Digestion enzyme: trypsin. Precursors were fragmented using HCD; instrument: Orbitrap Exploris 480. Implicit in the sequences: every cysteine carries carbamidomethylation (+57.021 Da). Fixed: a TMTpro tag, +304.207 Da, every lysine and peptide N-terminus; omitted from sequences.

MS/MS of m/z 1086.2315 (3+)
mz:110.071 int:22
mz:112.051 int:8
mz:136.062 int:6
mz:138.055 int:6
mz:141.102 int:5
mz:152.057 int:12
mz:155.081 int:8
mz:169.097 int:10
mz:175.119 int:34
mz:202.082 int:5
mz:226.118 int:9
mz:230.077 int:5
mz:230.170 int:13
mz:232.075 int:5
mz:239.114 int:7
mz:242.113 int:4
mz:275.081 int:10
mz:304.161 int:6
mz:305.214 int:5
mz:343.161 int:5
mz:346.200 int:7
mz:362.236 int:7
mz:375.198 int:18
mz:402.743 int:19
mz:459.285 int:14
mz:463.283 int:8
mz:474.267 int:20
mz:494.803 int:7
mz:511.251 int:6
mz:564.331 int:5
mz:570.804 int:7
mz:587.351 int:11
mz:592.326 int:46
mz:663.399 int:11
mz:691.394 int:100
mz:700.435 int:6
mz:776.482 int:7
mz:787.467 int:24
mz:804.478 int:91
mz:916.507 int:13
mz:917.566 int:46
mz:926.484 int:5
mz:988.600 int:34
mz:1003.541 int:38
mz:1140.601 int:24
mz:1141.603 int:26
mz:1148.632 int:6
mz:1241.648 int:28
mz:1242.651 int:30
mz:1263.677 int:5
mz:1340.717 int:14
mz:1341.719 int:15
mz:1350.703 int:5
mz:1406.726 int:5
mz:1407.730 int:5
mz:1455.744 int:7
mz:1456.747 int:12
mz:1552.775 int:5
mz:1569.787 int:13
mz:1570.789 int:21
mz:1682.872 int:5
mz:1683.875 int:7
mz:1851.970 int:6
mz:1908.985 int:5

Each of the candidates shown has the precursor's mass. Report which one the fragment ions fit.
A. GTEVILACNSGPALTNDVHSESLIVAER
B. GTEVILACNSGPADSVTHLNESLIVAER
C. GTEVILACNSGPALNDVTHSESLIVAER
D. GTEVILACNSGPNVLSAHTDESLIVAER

GTEVILACNSGPALNDVTHSESLIVAER, labeled C. Matched b and y fragment ions: 22 for A, 18 for B, 25 for C and 17 for D.

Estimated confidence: high
Identified fragments: 110.07 [Imm-H]; 141.10 [int PA-CO]; 155.08 [int GP]; 169.10 [int PA]; 175.12 [y1]; 202.08 [int NS]; 226.12 [int GPA]; 230.08 [int ND]; 232.08 [int AC]; 239.11 [int TH]; 242.11 [int SGP]; 275.08 [int CN]; 304.16 [y2]; 305.21 [intact tag]; 343.16 [int LND]; 362.24 [b1]; 375.20 [y3]; 463.28 [b2]; 474.27 [y4]; 511.25 [int PALND]; 564.33 [a3]; 570.80 [y10 2+]; 587.35 [y5]; 592.33 [b3]; 663.40 [a4]; 691.39 [b4]; 700.44 [y6]; 776.48 [a5]; 787.47 [y7]; 804.48 [b5]; 916.51 [y8]; 917.57 [b6]; 988.60 [b7]; 1003.54 [y9]; 1140.60 [y10]; 1141.60 [y10 isotope]; 1148.63 [b8]; 1241.65 [y11]; 1242.65 [y11 isotope]; 1340.72 [y12]; 1341.72 [y12 isotope]; 1406.73 [b11]; 1407.73 [b11 isotope]; 1455.74 [y13]; 1569.79 [y14]; 1570.79 [y14 isotope]; 1682.87 [y15]; 1683.88 [y15 isotope]